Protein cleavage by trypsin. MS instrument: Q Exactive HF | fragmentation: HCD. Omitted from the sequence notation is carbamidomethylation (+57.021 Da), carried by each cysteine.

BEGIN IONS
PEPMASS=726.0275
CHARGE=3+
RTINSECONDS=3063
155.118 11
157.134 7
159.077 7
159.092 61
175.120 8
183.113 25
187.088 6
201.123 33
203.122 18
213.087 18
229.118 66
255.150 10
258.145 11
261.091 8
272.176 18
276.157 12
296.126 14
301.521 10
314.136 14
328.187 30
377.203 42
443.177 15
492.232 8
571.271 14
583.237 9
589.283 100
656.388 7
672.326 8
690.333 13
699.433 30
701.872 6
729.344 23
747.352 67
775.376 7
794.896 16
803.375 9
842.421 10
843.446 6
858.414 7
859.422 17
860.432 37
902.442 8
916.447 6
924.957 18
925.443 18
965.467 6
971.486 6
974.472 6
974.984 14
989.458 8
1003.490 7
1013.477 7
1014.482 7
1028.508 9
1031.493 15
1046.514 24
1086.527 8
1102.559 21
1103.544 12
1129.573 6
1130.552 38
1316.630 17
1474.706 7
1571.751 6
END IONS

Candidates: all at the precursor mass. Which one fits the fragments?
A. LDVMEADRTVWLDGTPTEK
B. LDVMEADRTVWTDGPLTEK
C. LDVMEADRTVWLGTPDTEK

Selected: C, LDVMEADRTVWLGTPDTEK. Per candidate, the matched b and y ions number 15 for A, 14 for B and 17 for C.

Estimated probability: 99%
Identified fragments:
int. GT: 159.077
W immonium: 159.092
a(2): 201.123
int. PD: 213.087
b(2): 229.118
y(2)-18: 258.145
int. ME: 261.091
y(2): 276.157
int. TPD-18: 296.126
int. TPD: 314.136
b(3): 328.187
y(3): 377.203
int. PDTE: 443.177
y(4): 492.232
y(5)-18: 571.271
y(5): 589.283
y(6)-18: 672.326
y(6): 690.333
y(12)^2: 701.872
y(7)-18: 729.344
y(7): 747.352
y(14)^2: 794.896
y(8)-18: 842.421
y(15)^2: 859.422
y(8): 860.432
y(17)-18^2: 965.467
y(17)^2: 974.472
a(9): 1003.490
b(9)-18: 1013.477
b(9)-18 13C: 1014.482
y(9)-18: 1028.508
b(9): 1031.493
y(9): 1046.514
a(10): 1102.559
b(10): 1130.552
b(11): 1316.630
y(14)-17: 1571.751